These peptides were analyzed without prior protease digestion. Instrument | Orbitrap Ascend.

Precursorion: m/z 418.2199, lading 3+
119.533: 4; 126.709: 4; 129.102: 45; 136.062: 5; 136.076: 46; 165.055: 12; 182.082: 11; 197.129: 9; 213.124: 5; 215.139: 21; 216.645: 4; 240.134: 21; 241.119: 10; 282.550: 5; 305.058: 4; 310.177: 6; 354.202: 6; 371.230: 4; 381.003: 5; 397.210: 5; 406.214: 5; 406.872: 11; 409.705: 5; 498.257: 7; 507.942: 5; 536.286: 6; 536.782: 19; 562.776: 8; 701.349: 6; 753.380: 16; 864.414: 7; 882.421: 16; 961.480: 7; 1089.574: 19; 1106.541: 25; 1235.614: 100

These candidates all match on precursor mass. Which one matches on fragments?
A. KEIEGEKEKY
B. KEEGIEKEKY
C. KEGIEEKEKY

A: KEIEGEKEKY.

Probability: 0.99
Fragment annotation:
182.08  y1
310.18  y2
753.38  y6
882.42  y7
498.26  y8 2+
562.78  y9 2+
371.23  b3
536.29  b9 2+
864.41  y7-H2O
1106.54  y9-H2O
240.13  b2-H2O
241.12  b2-NH3
354.20  b3-NH3
136.08  immonium Y